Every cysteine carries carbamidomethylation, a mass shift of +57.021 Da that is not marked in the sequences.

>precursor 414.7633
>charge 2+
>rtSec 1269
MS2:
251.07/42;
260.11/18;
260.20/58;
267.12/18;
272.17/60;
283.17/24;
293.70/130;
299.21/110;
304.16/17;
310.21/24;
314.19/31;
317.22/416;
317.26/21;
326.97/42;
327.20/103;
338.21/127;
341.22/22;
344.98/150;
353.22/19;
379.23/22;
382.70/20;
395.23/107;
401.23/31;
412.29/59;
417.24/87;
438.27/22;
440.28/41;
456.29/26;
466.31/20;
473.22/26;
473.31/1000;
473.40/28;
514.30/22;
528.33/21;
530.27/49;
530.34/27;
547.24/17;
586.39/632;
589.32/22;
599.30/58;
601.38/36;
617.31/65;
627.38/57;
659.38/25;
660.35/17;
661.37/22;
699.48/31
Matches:
* ELLGVGIK (99%)
Mods: none
Calculated monoisotopic mass: 827.5117 Da
Mass error: +0.5 ppm
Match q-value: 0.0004
From protein: Dehydratase (BHS09_23085, A0A4Y6AQQ4)
Position in protein: 69-76
Observed mass: 827.512 Da
Order taken from the database: G4-V5, I7-K8
What each peak is: y2 at 260.20; y6++ at 293.70; y3-H2O at 299.21; y3 at 317.22; int LGVG at 327.20; b3-H2O at 338.21; b4-H2O at 395.23; y5 at 473.31; y6 at 586.39; y7 at 699.48

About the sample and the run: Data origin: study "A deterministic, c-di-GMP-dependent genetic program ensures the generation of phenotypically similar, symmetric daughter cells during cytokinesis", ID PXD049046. Source species: Myxococcus xanthus. Sample conditions: material: cells; treatment: biotin 100 µM and cephalexin 35 µg/ml; time: 4 h; medium: 1% CTT liquid medium; extract: streptavidin enrichment of biotinylated proteins, on-bead tryptic digest. The proteins were cleaved with trypsin. How were the spectra acquired? On Orbitrap Exploris 480, using HCD.